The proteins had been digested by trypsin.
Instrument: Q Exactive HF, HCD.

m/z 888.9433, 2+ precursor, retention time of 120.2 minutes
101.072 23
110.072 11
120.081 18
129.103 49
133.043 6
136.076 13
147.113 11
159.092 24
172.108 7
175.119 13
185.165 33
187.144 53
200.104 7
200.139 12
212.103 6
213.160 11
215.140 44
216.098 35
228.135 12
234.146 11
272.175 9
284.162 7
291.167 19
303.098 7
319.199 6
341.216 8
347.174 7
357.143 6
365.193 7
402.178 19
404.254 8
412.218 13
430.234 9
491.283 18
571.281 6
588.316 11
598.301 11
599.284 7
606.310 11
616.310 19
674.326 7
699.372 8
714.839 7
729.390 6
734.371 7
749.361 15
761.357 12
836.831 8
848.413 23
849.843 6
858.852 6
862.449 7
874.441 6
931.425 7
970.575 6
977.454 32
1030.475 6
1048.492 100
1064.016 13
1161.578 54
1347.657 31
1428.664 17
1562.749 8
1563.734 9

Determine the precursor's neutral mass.
The calculation (m/z − 1.00728) × 2 returns 1775.872 Da.

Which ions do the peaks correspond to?
147.113 (y1 +K), 234.146 (y2 +S), 291.167 (y3 +G), 404.254 (y4 +L), 491.283 (y5 +S), 606.310 (y6 +D), 734.371 (y7 +Q), 848.413 (y8 +N), 977.454 (y9 +E), 1048.492 (y10 +A), 1161.578 (y11 +I), 1347.657 (y12 +W), 674.326 (y12^2), 1562.749 (y14 +SQ), 215.140 (b2 +TL), 430.234 (b4 +SQ), 616.310 (b5 +W), 729.390 (b6 +I), 129.103 (y1-H2O), 1030.475 (y10-H2O), 284.162 (b3-H2O), 412.218 (b4-H2O), 598.301 (b5-H2O), 599.284 (b5-NH3), 187.144 (a2), 588.316 (a5), 216.098 (int(SQ)), 402.178 (int(SQW)), 101.072 (imm(Q)), 159.092 (imm(W))

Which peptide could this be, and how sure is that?
TLSQWIAENQDSLGSK
Estimated probability: 99%

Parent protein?
Mannose-6-phosphate isomerase (MPI, P34949), residues 70 to 85.